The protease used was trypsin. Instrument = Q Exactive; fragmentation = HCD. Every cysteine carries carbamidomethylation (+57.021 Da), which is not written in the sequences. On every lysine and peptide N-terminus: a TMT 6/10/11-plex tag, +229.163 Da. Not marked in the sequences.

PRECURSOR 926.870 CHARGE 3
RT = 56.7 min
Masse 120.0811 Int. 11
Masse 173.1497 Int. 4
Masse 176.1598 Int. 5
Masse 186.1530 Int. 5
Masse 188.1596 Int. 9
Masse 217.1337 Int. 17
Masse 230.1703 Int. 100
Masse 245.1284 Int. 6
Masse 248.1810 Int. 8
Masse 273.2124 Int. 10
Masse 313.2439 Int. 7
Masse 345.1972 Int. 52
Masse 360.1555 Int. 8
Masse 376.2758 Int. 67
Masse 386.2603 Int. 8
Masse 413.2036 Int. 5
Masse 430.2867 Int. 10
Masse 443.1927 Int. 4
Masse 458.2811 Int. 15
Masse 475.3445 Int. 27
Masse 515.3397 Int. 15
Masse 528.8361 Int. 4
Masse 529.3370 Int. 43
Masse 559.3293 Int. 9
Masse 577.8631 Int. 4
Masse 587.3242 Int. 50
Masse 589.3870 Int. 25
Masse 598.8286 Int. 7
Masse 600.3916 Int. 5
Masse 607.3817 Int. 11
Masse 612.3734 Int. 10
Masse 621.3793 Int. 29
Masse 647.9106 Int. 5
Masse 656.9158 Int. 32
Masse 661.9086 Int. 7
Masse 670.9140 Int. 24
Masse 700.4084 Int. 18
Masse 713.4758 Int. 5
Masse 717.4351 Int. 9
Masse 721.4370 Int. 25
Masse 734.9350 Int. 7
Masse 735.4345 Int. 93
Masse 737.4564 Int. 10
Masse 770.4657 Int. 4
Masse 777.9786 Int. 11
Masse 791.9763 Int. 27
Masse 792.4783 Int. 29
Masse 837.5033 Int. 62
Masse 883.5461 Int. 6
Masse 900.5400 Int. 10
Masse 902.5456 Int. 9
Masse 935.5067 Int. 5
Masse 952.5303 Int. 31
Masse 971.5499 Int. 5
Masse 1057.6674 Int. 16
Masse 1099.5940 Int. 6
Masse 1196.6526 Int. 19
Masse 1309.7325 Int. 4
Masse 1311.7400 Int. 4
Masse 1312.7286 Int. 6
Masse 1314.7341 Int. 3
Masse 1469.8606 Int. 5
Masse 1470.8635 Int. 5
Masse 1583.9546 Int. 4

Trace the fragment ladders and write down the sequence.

The precursor at m/z 926.870, charge 3+, has a neutral mass of 2777.588 Da.

Stepping through the y ions from the C-terminus, beginning from water plus a proton (19.018):
y1 376.2758: +357.2580 = K(+229.16)
y2 475.3445: +99.0687 = V
y3 589.3870: +114.0425 = N
y5 837.5033: +248.1163 = a gap, perhaps F + T
y6 952.5303: +115.0270 = maybe D
y7 1099.5940: +147.0637 = F
y8 1196.6526: +97.0586 = P
y9 1309.7325: +113.0799 = L/I
Step from the last y ion to MH+: 1468.86 = an unread stretch

The b ladder begins at 1.007 (a proton) and is read from the N-terminus:
b1 345.1972: +344.1899 = D with the terminal +229.16
b2 458.2811: +113.0839 = L/I
b3 587.3242: +129.0431 = E
b4 700.4084: +113.0842 = L/I
b5 1057.6674: +357.2590 = K(+229.16)
b? 1469.8606: +412.1932 = an unread stretch

Result: DLELK{412.1932}LPF{115.0270}{248.1163}NVK, incomplete where a mass is shown. I and L are not distinguished.

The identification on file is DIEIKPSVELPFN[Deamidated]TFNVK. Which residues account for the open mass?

PSVE weighs 412.196, for the gap of 412.1932.
N[Deamidated] weighs 115.027, for the gap of 115.0270.
TF weighs 248.116, for the gap of 248.1163.
Whole peptide: calculated 2777.582 Da, measured 2777.588.

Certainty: 0.99
Explained peaks: 230.1703: intact tag, 735.4345: b9++, 376.2758: y1, 837.5033: y5, 345.1972: b1, 587.3242: b3, 529.3370: b5++, 952.5303: y6, 792.4783: b10++ isotope, 621.3793: b7++, 791.9763: b10++, 475.3445: y2, 589.3870: y3, 670.9140: b8++, 1196.6526: y8, 700.4084: b4, 217.1337: int(PF-CO), 1057.6674: b5, 458.2811: b2, 120.0811: imm(F), 430.2867: a2, 612.3734: b7-H2O++, 559.3293: a3, 360.1555: int(PFN[Deamidated]), 661.9086: b8-H2O++, 598.8286: y8++, 245.1284: int(PF), 1099.5940: y7, 971.5499: b13++, 1470.8635: b9 isotope, 413.2036: int(PSVE), 935.5067: y6-NH3, 600.3916: int(EIK), 1469.8606: b9, 713.4758: int(IEIK), 577.8631: b6++, 1309.7325: y9